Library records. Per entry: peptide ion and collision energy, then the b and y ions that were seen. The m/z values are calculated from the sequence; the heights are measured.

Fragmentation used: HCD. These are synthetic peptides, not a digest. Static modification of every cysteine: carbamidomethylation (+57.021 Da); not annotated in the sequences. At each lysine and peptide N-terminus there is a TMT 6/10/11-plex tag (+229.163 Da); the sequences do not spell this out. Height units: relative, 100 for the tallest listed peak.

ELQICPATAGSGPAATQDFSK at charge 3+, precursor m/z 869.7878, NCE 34
359.213 / 5 b_1+
376.276 / 28 y_1+
463.308 / 32 y_2+
472.297 / 10 b_2+
597.322 / 11 y_9++
600.355 / 45 b_3+
610.376 / 44 y_3+
625.833 / 3 y_10++
713.440 / 56 b_4+
725.403 / 41 y_4+
853.462 / 25 y_5+
873.470 / 100 b_5+
954.509 / 49 y_6+
1025.547 / 19 y_7+
1041.560 / 13 b_7+
1096.584 / 4 y_8+
1142.608 / 14 b_8+
1193.636 / 25 y_9+
1213.645 / 10 b_9+
1250.658 / 12 y_10+
1270.666 / 6 b_10+
1337.690 / 5 y_11+
1357.698 / 10 b_11+
1394.711 / 12 y_12+
1414.720 / 9 b_12+

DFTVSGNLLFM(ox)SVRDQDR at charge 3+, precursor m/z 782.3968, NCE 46
175.119 / 100 y_1+
345.197 / 79 b_1+
394.704 / 17 y_6++
418.204 / 55 y_3+
492.266 / 37 b_2+
533.231 / 19 y_4+
593.313 / 68 b_3+
692.382 / 37 b_4+
779.414 / 21 b_5+
836.435 / 25 b_6+
950.478 / 45 b_7+
1063.562 / 11 b_8+

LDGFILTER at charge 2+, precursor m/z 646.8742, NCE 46
175.119 / 91 y_1+
304.162 / 13 y_2+
343.254 / 18 b_1+
405.209 / 20 y_3+
458.281 / 42 b_2+
515.303 / 58 b_3+
518.293 / 11 y_4+
631.377 / 4 y_5+
662.371 / 100 b_4+
775.455 / 30 b_5+
778.446 / 2 y_6+
835.467 / 38 y_7+
888.539 / 5 b_6+
950.494 / 5 y_8+

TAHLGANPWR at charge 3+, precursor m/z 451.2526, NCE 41
175.119 / 21 y_1+
229.629 / 2 y_3++
270.161 / 19 b_3++
326.703 / 3 b_4++
331.218 / 36 b_1+
355.213 / 8 b_5++
361.198 / 4 y_2+
390.732 / 2 b_6++
402.255 / 100 b_2+
447.753 / 2 b_7++
458.251 / 17 y_3+
539.314 / 33 b_3+
572.294 / 6 y_4+
643.331 / 6 y_5+
700.353 / 31 y_6+
813.437 / 8 y_7+

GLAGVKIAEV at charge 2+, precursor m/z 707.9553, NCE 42
287.192 / 62 b_1+
400.276 / 56 b_2+
471.313 / 44 b_3+
492.834 / 100 b_6++
528.334 / 70 b_4+
549.376 / 44 b_7++
584.895 / 40 b_8++
627.403 / 67 b_5+
649.416 / 24 b_9++
788.508 / 29 y_5+
887.576 / 5 y_6+
944.598 / 20 y_7+
984.661 / 4 b_6+
1015.635 / 11 y_8+